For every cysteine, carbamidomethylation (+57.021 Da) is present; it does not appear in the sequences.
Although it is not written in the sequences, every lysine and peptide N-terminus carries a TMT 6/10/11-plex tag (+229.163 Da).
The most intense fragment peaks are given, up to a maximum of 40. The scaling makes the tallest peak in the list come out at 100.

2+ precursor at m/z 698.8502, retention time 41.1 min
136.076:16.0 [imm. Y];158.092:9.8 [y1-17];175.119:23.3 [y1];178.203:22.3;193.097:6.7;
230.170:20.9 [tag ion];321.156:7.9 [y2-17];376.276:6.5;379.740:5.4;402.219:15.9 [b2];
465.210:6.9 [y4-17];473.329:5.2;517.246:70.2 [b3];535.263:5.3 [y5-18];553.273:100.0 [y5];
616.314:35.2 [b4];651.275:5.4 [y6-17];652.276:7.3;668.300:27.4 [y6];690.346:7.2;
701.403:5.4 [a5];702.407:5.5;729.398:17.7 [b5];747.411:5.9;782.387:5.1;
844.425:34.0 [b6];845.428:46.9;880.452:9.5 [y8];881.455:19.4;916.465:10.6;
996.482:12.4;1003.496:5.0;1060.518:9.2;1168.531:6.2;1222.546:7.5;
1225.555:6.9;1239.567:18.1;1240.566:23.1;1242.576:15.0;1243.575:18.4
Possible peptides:
1. GDDVIN(deam)ASGYR: confident
Theoretical neutral mass: 1395.6833 Da | Error: +1.8 ppm | Share of listed intensity explained: 60% | Backbone bonds with an ion: 6 of 10 | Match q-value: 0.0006 | Observed mass: 1395.686 Da | Order taken from the database: G1-D2, A7-Y10

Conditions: The sample material stems from Mus musculus. Cleaved with trypsin. Run on Orbitrap Fusion Lumos, fragmented with HCD.